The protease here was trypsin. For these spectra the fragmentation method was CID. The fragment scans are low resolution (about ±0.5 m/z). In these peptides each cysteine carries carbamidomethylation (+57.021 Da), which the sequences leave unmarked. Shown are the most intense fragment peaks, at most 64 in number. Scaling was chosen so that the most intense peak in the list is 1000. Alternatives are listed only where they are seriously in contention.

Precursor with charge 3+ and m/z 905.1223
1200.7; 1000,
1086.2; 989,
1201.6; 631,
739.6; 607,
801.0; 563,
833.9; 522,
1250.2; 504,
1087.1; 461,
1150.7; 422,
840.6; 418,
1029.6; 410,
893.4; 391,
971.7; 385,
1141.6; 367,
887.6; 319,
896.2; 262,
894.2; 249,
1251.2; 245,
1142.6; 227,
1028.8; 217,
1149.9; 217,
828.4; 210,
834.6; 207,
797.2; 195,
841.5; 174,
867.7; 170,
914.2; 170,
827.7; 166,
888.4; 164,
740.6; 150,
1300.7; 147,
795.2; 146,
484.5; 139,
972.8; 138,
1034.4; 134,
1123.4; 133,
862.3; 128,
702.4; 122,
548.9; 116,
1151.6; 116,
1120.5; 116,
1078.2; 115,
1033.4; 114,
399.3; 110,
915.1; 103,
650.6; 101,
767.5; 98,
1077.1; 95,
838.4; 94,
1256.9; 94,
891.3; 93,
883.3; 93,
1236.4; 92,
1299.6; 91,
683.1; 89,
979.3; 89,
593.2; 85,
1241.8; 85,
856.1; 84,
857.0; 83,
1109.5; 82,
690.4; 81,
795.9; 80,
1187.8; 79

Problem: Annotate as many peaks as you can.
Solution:
* 797.2 = y6
* 399.3 = y6(2+)
* 896.2 = y7
* 739.6 = y14(2+)
* 840.6 = y16(2+)
* 914.2 = y17(2+)
* 971.7 = y18(2+)
* 1028.8 = y19(2+)
* 1086.2 = y20(2+)
* 1149.9 = y21(2+)
* 1200.7 = y22(2+)
* 1250.2 = y23(2+)
* 833.9 = y23(3+)
* 1300.7 = y24(2+)
* 1034.4 = b9
* 1236.4 = b11

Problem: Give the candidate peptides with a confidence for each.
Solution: ITVTQNDDFSDGGPGLEAVQIRPQR
Chance of being right: 99%

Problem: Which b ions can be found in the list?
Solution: b9 and b11.

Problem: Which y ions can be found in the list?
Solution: y6, y7, y14, y16, y17, y18, y19, y20, y21, y22, y23 and y24.